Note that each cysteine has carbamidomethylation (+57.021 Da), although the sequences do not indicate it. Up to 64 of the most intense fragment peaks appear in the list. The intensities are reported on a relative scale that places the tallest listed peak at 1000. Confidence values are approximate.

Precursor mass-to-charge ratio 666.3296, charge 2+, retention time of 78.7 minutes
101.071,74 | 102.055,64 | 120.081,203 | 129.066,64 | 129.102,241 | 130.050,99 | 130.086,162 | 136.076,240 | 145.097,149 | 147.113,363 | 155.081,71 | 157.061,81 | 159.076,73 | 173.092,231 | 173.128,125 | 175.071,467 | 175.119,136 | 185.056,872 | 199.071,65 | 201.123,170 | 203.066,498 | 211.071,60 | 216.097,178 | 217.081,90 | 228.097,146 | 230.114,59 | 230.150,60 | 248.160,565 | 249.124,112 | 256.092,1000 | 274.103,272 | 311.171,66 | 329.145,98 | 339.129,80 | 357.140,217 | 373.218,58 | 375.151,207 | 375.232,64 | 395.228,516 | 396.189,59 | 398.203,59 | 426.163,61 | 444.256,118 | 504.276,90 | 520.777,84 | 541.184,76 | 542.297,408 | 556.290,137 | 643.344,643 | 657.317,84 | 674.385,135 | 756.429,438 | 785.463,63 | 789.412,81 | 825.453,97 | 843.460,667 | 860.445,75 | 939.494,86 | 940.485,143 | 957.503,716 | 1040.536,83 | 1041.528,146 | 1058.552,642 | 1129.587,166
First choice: DSATNSLTFFTK (0.99)
PTMs: none | Molecular formula: C59H90N14O21 | Intensity explained: 83% | Bond coverage: 10 of 11 | Protein: Globin domain-containing protein (AXG93_1112s1260, A0A176WAN9) | Organism: Marchantia polymorpha | Measured neutral mass: 1330.645 Da | Order not shown by the fragments: D1-S2
Explained peaks:
Imm-F 120.081
y1-H2O 129.102
y1-NH3 130.086
int(AT-CO) 145.097
y1 147.113
int(AT-H2O) 155.081
int(SA) 159.076
int(AT) 173.092
int(SL-CO) 173.128
a2 175.071
b2-H2O 185.056
int(SL) 201.123
b2 203.066
int(TN) 216.097
y2-H2O 230.150
y2 248.160
int(TF) 249.124
b3-H2O 256.092
b3 274.103
b4-H2O 357.140
b4 375.151
y3 395.228
int(TFF) 396.189
y9-H2O 2+ 520.777
y4 542.297
y10-H2O 2+ 556.290
y5 643.344
parent-H2O 2+ 657.317
y6 756.429
y7-H2O 825.453
y7 843.460
y8-H2O 939.494
y8-NH3 940.485
y8 957.503
y9-H2O 1040.536
y9-NH3 1041.528
y9 1058.552
y10 1129.587

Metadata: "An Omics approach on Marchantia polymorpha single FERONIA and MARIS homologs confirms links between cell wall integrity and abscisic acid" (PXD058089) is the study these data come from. Organism: Marchantia polymorpha. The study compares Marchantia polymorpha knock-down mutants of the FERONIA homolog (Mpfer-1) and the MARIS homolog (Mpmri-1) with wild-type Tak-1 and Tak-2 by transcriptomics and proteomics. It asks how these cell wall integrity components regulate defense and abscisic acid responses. Sample details: run type: fraction series; material: thallus with rhizoids; pooled conditions: Tak-1, Tak-2, Mpfer-1, Mpmri-1; extract: strong cation exchange fractionation; fraction: SCX fraction 5. The sample was digested using trypsin. Spectra were acquired by HCD fragmentation; the instrument was Q Exactive Plus.